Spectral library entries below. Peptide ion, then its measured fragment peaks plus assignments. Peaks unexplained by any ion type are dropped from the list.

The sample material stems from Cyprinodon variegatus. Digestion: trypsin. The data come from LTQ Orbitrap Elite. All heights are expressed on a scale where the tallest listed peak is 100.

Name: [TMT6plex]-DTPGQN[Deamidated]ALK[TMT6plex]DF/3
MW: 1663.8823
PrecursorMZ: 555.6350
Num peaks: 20
101.071 12 imm Q
120.081 13 imm F
230.170 75 cleaved tag
345.198 38 b1
418.251 37 a2
428.234 6 b2-H2O
446.245 100 b2
542.384 12 internal ALK[TMT6plex]
572.324 12 a4
586.379 15 internal LK[TMT6plex]D
600.319 55 b4
638.373 29 y3
657.410 7 internal N[Deamidated]ALK[TMT6plex]
700.382 18 a5
728.377 15 b5
751.455 32 y4
822.491 12 y5
843.405 18 b6
937.521 9 y6
1384.782 29 b9
Chance of being right: 0.99

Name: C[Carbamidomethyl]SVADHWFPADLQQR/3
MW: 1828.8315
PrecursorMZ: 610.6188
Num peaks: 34
110.071 66 imm H
120.081 30 imm F
133.043 27 a1
141.102 13 internal PA-CO
158.092 8 y1-NH3
159.092 100 imm W
169.097 7 internal PA
175.119 26 y1
220.075 26 a2
225.098 12 internal DH-CO
230.059 11 b2-H2O
248.070 19 b2
253.093 16 internal DH
284.124 34 internal PAD
286.152 12 y2-NH3
303.177 9 y2
324.130 28 internal ADH
329.128 13 b3-H2O
347.138 7 b3
414.208 7 y3-NH3
423.198 9 internal VADH
431.234 7 y3
510.207 6 internal ADHW
525.266 11 internal PADLQ
533.203 9 b5
544.320 59 y4
642.263 18 a6
659.348 18 y5
670.260 21 b6
730.384 31 y6
810.412 6 y7-NH3
827.437 84 y7
974.508 18 y8
1160.588 14 y9
Chance of being right: 0.99